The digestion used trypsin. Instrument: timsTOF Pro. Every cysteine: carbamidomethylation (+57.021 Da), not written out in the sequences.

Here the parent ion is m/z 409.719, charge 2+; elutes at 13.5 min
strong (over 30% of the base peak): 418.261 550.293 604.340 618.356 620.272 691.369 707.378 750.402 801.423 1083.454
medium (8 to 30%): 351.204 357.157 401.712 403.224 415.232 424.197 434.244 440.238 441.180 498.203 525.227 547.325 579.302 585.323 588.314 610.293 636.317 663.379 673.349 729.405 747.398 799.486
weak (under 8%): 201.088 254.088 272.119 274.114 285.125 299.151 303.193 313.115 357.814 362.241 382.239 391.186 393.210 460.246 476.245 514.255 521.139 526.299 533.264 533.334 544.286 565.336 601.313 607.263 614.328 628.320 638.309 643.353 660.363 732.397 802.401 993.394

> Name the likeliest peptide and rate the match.
AEALMVGK
Match confidence: 95%

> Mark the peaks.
{"y6": 618.356, "y5": 547.325, "y7": 747.398, "y7-18": 729.405, "y4": 434.244, "b3": 272.119, "b2": 201.088}